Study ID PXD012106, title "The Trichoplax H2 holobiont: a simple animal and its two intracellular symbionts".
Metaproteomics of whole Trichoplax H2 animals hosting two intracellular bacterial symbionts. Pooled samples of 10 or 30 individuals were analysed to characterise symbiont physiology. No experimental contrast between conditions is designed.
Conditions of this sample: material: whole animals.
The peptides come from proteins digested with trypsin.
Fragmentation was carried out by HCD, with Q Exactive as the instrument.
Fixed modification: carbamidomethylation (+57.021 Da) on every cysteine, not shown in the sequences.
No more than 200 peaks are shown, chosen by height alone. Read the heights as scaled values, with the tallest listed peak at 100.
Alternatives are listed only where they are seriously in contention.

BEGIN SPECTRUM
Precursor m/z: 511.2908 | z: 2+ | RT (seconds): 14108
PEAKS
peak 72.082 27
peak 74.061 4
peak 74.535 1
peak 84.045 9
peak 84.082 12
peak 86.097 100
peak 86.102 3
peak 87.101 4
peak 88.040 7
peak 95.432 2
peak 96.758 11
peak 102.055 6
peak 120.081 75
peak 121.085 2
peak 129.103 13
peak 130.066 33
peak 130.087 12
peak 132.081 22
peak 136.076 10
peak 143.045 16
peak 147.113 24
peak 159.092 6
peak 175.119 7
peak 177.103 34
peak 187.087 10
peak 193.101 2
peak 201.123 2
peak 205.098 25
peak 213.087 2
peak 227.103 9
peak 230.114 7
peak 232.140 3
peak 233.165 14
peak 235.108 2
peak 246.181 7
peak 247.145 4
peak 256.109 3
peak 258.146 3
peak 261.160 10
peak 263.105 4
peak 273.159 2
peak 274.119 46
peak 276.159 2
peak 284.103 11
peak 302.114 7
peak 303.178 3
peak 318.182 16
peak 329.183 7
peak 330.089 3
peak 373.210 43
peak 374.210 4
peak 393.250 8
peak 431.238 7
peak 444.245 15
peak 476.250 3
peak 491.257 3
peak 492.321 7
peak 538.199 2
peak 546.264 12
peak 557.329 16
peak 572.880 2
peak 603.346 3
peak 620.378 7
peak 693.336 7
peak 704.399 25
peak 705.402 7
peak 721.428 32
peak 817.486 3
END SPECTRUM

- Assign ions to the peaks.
  y1 (147.113), y2 (276.159), y3 (373.210), y4 (444.245), y5 (557.329), y6 (704.399), y7 (817.486), b2 (205.098), b3 (318.182), y1-H2O (129.103), y1-NH3 (130.087), y2-H2O (258.146), b2-H2O (187.087), a2 (177.103), internal PE (227.103), internal FL-CO (233.165), internal FL (261.160), Imm-E-H2O (84.045), Imm-K-NH3 (84.082), Imm-L/I (86.097), Imm-E (102.055), Imm-F (120.081), Imm-L/I M+1 (87.101), Imm-F M+1 (121.085), y3 M+1 (374.210), y6 M+1 (705.402)

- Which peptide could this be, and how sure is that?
  GFLFLAPEK, firm
Likely also present: DWTQVFVK, charge 2, m/z 511.77; its peaks: y2 (246.181), b2 (302.114), y3 (393.250), y4 (492.321), y5 (620.378), y6 (721.428)